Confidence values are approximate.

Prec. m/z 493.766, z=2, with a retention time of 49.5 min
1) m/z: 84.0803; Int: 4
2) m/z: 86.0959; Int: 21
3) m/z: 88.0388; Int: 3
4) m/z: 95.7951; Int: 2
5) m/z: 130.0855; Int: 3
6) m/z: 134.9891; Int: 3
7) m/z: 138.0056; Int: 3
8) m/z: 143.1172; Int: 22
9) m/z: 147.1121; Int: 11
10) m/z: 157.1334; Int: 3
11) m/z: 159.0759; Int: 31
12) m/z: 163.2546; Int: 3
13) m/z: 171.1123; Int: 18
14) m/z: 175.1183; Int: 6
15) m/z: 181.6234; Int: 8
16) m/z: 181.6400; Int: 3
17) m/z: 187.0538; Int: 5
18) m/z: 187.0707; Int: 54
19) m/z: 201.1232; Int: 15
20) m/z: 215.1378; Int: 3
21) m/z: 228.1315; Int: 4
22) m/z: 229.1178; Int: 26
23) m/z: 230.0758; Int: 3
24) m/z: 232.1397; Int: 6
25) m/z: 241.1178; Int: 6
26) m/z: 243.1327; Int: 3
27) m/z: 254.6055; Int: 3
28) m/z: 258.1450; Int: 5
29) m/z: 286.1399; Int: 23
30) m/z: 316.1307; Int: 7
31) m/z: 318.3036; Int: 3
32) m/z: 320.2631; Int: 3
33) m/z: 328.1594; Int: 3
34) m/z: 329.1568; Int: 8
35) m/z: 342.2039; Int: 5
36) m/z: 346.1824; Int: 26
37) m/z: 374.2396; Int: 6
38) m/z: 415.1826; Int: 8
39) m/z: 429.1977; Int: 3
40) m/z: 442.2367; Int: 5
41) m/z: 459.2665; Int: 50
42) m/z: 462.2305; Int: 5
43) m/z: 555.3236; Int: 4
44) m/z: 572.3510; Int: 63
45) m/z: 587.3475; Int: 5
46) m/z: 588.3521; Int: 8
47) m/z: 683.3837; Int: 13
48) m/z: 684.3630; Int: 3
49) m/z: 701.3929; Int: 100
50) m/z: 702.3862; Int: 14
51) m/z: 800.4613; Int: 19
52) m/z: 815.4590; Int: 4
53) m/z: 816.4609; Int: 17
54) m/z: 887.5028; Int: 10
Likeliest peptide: DAVELINGR
Match confidence: near certain
Modified residues: none
Explained intensity: 78%
Cleavages seen: 7 of 8
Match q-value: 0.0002
Stretches of unproven order: D1-A2
Assignments:
mz,ion
86.10,Imm-L/I
88.04,a1
143.12,internal AV-28
159.08,a2
171.11,internal AV
175.12,y1
187.07,b2
201.12,internal VE-28
215.14,internal EL-28
228.13,internal IN
229.12,internal VE
232.14,y2
243.13,internal EL
258.15,a3
286.14,b3
329.16,y3-17
342.20,internal VEL
346.18,y3
415.18,b4
442.24,y4-17
459.27,y4
555.32,y5-17
572.35,y5
683.38,y6-18
684.36,y6-17
701.39,y6
800.46,y7

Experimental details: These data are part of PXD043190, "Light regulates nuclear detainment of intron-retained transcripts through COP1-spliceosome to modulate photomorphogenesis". Sample: Arabidopsis thaliana. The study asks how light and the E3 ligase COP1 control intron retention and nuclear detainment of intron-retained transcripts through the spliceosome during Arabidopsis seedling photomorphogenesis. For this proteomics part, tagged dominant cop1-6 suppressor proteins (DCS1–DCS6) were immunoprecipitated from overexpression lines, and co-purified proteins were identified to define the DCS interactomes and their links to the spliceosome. Sample conditions: genotype: DCS3 overexpression (HA tag); treatment: immunoprecipitation bait DCS3 (HA tag). Proteolysis was carried out with trypsin. MS instrument: Orbitrap Fusion | fragmentation: HCD.